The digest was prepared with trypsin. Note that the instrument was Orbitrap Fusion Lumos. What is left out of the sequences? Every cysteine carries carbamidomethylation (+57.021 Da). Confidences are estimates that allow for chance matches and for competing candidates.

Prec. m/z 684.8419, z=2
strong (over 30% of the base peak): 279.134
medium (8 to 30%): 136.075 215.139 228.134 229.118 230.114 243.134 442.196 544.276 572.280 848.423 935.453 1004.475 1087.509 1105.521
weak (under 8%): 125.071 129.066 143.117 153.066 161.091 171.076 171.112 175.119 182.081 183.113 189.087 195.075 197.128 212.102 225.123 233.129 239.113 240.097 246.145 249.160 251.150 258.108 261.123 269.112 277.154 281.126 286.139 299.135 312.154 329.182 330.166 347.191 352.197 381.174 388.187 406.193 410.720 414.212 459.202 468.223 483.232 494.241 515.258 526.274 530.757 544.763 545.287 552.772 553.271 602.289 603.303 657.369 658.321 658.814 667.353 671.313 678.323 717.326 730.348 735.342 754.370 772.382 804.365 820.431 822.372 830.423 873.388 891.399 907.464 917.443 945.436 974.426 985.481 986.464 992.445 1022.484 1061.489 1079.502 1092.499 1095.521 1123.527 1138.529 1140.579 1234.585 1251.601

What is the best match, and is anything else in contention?
LGYTHLYSSTQV (98%)

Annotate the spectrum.
mz,ion
136.075,immonium Y
848.423,b7
228.134,y2-H2O
229.118,y2-NH3
935.453,b8
572.280,b5
1105.521,b10-H2O
1004.475,b9-H2O
917.443,b8-H2O
246.145,y2
1022.484,b9
820.431,a7
330.166,y3-NH3
1123.527,b10
352.197,internal THL
553.271,b10-H2O++
667.353,b6-H2O
171.112,b2
515.258,internal YTHL
1251.601,b11
347.191,y3
907.464,a8
830.423,b7-H2O
1234.585,b11-NH3
143.117,a2
329.182,y3-H2O
414.212,internal HLY

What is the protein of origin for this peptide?
Dolichyl-diphosphooligosaccharide--protein glycosyltransferase 48 kDa subunit (DDOST, P39656), residues 397 to 408.

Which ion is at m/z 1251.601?
The peak at m/z 1251.601 is the ion b11, which here means the first 11 residues (LGYTHLYSSTQ), charge 1+.